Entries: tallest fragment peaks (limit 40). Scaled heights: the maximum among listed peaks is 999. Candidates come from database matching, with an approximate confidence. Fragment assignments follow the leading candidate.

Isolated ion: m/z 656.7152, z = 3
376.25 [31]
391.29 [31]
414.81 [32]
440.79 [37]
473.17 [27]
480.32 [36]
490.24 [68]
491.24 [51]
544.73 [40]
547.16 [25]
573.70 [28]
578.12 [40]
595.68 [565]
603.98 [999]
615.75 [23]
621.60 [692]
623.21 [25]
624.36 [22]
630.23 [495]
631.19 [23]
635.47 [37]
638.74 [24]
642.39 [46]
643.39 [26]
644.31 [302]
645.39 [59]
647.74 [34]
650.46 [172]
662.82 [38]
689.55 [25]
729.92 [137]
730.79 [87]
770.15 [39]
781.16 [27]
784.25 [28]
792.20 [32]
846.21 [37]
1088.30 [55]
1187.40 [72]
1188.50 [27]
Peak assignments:
y1	376.25
y3	547.16
y4	644.31
y5	781.16
b6	846.21
b8	1088.30
b8²⁺	544.73
b9	1187.40
b10²⁺	662.82
b4-H2O	578.12
precursor-H2O³⁺	650.46
y4 isotope	645.39
b9 isotope	1188.50
ID: [TMT6plex]-GVPISYLEVHPNGK[TMT6plex]
Probability: 0.99
Modifications: a TMT 6/10/11-plex tag on the N-terminus and a TMT 6/10/11-plex tag on K14
Mass error: -0.4 ppm
Explained intensity: 20%
Bonds covered: 6 of 13
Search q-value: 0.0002
From protein: Jouberin (Ahi1, Q8K3E5)
Residues the ladder does not order: G1-Y6, L7-E8, N12-G13

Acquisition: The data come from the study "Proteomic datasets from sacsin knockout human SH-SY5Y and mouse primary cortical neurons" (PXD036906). Source species: Mus musculus. Cleaved with trypsin. MS2 fragmentation method: CID. Expect fragment mass errors of up to 0.5 m/z.